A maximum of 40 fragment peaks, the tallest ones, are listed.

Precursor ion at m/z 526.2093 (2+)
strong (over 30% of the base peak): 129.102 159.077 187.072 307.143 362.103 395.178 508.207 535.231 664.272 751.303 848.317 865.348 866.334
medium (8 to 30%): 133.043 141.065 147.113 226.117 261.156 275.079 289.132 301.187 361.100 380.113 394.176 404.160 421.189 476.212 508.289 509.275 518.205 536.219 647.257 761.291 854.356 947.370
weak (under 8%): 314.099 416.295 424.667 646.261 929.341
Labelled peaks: 147.113 [y1 +K]; 261.156 [y2 +N]; 421.189 [y3 +C[Carbamidomethyl]]; 535.231 [y4 +N]; 664.272 [y5 +E]; 751.303 [y6 +S]; 865.348 [y7 +N]; 187.072 [b2 +DA]; 129.102 [y1-H2O]; 404.160 [y3-NH3]; 518.205 [y4-NH3]; 646.261 [y5-H2O]; 848.317 [y7-NH3]; 424.667 [y7-NH3^2]; 159.077 [a2]; 275.079 [NC[Carbamidomethyl] internal]; 133.043 [Imm-C(cam)]
Proposed peptide: DANSENC[Carbamidomethyl]NK (confidence 99%)
Monoisotopic mass: 1050.4036 Da | Share of listed intensity explained: 50% | From protein: Desmoplakin (DSP, P15924) | Residues: 1046-1054 | Precursor neutral mass: 1050.404 Da | Order not fixed by the main ion series: D1-A2

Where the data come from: Organism of origin: Homo sapiens. Sample conditions: strain: HepG2; material: cell lysate; extract: anti-Flag pull-down; time: 24 h after adenovirus. The sample was digested using trypsin. Setup: Orbitrap Fusion, HCD.